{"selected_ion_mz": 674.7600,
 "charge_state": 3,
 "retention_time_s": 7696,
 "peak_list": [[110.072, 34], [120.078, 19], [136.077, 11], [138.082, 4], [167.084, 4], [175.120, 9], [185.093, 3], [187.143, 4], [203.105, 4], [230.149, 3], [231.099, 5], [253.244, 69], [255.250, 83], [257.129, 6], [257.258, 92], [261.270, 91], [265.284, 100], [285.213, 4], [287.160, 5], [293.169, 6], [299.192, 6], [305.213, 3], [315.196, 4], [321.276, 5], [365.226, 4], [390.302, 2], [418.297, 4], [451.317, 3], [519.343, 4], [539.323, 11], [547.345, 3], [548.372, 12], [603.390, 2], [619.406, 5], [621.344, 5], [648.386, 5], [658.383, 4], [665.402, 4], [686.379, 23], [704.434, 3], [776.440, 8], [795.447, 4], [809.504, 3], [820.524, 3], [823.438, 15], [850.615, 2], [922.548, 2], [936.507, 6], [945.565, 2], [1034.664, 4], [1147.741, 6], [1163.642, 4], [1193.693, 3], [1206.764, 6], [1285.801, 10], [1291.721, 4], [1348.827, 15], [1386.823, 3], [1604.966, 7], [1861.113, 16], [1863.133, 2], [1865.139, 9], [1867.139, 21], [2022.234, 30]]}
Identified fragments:
175.120: y1 +R
820.524: y4 +VNK(tmtpro)
1034.664: y6 +TL
1147.741: y7 +L
1604.966: y11
418.297: b1 +(tmtpro)-I
519.343: b2 +T
648.386: b3 +E
776.440: b4 +Q
704.434: y3-NH3
390.302: a1
305.213: tag ion
Plausible peptides:
* (tmtpro)-ITEQVLTLVNK(tmtpro)R, strong, 90%
Chemical formula: C78[13C]14H162N20[15N]4O25
Theoretical neutral mass: 2021.2494 Da
Matched intensity: 7%
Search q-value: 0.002
Cleavage: one end was not made by the enzyme
Residues whose order the peaks leave open: T7-L8, V9-K11

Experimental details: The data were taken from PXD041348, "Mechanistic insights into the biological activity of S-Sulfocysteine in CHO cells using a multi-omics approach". The sample was taken from Cricetulus griseus. Conditions of this sample: run type: fraction series; strain: CHO-K1 GS; material: cells; extract: tryptic peptides, high pH reversed-phase fraction; fraction: fraction 4. Enzyme: trypsin. Source instrument: timsTOF Pro.